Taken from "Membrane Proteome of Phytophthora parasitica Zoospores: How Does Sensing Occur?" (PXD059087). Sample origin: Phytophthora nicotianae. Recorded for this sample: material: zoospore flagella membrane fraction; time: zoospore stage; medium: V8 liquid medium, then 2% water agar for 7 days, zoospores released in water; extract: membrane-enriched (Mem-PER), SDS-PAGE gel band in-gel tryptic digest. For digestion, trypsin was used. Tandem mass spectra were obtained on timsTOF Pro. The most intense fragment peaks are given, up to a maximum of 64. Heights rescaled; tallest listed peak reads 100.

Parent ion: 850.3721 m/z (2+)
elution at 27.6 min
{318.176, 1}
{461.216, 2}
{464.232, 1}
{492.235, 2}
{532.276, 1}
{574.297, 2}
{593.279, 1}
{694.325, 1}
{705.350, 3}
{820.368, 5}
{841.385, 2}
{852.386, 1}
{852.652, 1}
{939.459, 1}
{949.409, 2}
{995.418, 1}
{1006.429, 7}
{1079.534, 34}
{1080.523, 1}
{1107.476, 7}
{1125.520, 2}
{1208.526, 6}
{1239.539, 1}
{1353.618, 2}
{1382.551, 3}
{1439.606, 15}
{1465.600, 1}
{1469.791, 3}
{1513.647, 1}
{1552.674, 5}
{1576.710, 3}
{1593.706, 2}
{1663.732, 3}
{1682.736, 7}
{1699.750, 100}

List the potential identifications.
FLGC(+71.04)TTGEDMLGNDR (very likely)

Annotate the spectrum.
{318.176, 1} [b3]
{461.216, 2} [y4]
{464.232, 1} [a4]
{492.235, 2} [b4]
{532.276, 1} [none]
{574.297, 2} [y5]
{593.279, 1} [b5]
{694.325, 1} [b6]
{705.350, 3} [none]
{820.368, 5} [y7]
{841.385, 2} [p-H2O++]
{852.386, 1} [none]
{852.652, 1} [none]
{939.459, 1} [none]
{949.409, 2} [y8]
{995.418, 1} [b9]
{1006.429, 7} [y9]
{1079.534, 34} [none]
{1080.523, 1} [none]
{1107.476, 7} [y10]
{1125.520, 2} [none]
{1208.526, 6} [y11]
{1239.539, 1} [b11]
{1353.618, 2} [none]
{1382.551, 3} [y12]
{1439.606, 15} [y13]
{1465.600, 1} [none]
{1469.791, 3} [none]
{1513.647, 1} [none]
{1552.674, 5} [y14]
{1576.710, 3} [none]
{1593.706, 2} [none]
{1663.732, 3} [none]
{1682.736, 7} [none]
{1699.750, 100} [p]

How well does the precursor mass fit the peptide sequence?
That is an error of -2.7 ppm, since the calculated m/z is 850.3744.

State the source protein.
dolichyl-diphosphooligosaccharide--protein glycotransferase (L916_03922, W2JKP0), residues 770 to 784; number of other genes with the same peptide: 2.